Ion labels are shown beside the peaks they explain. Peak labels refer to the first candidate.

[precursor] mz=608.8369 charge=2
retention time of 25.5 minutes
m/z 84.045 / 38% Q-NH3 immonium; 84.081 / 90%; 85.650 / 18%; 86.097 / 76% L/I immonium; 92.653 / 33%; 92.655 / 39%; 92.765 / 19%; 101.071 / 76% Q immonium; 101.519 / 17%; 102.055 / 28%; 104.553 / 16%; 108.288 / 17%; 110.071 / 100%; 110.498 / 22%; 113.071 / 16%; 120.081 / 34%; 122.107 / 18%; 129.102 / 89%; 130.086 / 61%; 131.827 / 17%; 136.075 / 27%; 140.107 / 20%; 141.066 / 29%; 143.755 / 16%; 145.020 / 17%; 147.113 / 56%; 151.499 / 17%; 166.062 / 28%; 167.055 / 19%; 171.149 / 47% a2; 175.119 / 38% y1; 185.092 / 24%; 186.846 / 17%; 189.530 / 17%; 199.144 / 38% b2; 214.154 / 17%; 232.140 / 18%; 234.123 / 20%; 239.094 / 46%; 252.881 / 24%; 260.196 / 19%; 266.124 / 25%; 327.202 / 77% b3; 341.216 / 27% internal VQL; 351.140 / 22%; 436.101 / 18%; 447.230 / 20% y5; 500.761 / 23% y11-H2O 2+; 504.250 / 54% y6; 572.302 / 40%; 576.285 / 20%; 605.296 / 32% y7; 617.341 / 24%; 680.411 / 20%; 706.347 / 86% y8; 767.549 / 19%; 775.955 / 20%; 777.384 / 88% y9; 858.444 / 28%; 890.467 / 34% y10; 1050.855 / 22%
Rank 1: VVQLATTGGGSAR
Estimated confidence: almost certain, 99%
Modified residues: none | Elemental formula: C50H89N17O18 | Theoretical neutral mass: 1215.6571 Da | Bond coverage: 8 of 12 | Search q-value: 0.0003 | Source protein: Apolipoprotein L3-like (LOC115579378, A0A671W5V7) | Residues: 305-317 | Species: Sparus aurata | Observed mass: 1215.659 Da | Residues whose order the peaks leave open: G9-A12

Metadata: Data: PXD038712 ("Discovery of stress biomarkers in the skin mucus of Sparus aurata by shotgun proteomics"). Sample: Sparus aurata. The sample: material: skin mucus; treatment: hypoxia. Cleaved with trypsin. Note that the instrument was Q Exactive.